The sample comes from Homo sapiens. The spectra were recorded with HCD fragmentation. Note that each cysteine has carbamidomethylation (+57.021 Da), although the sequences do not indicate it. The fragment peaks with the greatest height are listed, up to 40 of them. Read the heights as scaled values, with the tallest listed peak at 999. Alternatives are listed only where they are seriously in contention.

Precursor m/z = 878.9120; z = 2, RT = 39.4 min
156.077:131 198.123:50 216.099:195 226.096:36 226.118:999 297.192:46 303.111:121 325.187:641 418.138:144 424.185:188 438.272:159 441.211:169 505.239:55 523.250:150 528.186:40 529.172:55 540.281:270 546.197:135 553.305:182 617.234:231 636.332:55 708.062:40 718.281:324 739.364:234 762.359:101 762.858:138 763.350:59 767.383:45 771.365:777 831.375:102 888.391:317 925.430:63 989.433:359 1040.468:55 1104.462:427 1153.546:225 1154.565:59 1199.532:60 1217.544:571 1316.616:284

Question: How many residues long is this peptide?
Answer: 16 residues in total.

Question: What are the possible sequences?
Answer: TNPQVLDTGLTAQDM(ox)H (99%)

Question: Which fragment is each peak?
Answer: 156.077 = y1 +H; 303.111 = y2 +M(ox); 418.138 = y3 +D; 546.197 = y4 +Q; 617.234 = y5 +A; 718.281 = y6 +T; 831.375 = y7 +L; 888.391 = y8 +G; 989.433 = y9 +T; 1104.462 = y10 +D; 1217.544 = y11 +L; 1316.616 = y12 +V; 771.365 = y14(2+) +PQ; 216.099 = b2 +TN; 441.211 = b4 +PQ; 540.281 = b5 +V; 528.186 = y4-H2O; 529.172 = y4-NH3; 1040.468 = y10-CH4SO; 1153.546 = y11-CH4SO; 1199.532 = y11-H2O; 739.364 = y14-CH4SO(2+); 762.359 = y14-H2O(2+); 762.858 = y14-NH3(2+); 424.185 = b4-NH3; 523.250 = b5-NH3; 636.332 = b6-NH3; 198.123 = int. PQ-CO; 226.118 = int. PQ; 325.187 = int. PQV; 438.272 = int. PQVL

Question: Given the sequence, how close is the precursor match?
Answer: Calculated m/z: 878.9122; error: -0.2 ppm.

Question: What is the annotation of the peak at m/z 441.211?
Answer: Ion b4 is the peak at m/z 441.211: the first 4 residues (TNPQ), charge 1+.

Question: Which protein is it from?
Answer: Low density lipoprotein receptor adapter protein 1 (LDLRAP1, Q5SW96), residues 267 to 282.